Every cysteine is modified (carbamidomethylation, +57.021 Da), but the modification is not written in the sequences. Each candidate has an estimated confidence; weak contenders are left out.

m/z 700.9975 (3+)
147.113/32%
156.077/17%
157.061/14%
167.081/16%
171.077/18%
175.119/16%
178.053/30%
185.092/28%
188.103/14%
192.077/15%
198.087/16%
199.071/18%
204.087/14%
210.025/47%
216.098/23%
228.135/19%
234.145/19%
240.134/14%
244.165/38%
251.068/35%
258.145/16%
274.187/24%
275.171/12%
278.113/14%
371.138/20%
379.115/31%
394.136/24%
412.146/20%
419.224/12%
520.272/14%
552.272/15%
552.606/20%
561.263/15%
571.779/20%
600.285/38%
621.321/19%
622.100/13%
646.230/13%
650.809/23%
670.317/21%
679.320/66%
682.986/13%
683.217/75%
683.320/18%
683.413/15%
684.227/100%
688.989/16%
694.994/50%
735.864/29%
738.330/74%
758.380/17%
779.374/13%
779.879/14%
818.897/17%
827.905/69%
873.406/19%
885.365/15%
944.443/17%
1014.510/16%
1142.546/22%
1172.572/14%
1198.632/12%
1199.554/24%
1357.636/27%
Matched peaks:
827.905 y17^2
679.320 y14^2
694.994 p-H2O^3
600.285 y12^2
147.113 y1
735.864 y15^2
185.092 int(SP)
1357.636 y14
650.809 y13^2
216.098 b2
1142.546 y11
670.317 y14-H2O^2
571.779 y11^2
621.321 y6
873.406 y8
199.071 b2-NH3
758.380 y7
818.897 y17-H2O^2
944.443 y9
198.087 b2-H2O
258.145 y2-NH3
167.081 int(SP-H2O)
779.879 y16^2 iso1
188.103 a2
520.272 y5
779.374 y16^2
275.171 y2
419.224 y4
Call: QSGSSPSIGTGPTADHTTGSQK - 99%
Mods: none; Intensity explained: 43%; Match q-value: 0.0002; Source protein: Uncharacterized protein (PLOB_00012722, A0ABN8R2P3); Protein positions: 4580-4601; Protein's organism: Porites lobata; Neutral mass: 2099.971 Da

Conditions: The biological material was derived from Porites lobata. Experimental condition: material: coral fragment; extract: host S9 post-mitochondrial protein fraction, tryptic digest. Enzyme used for proteolysis: trypsin. The peptide ions were fragmented by HCD; the mass spectrometer was Q Exactive.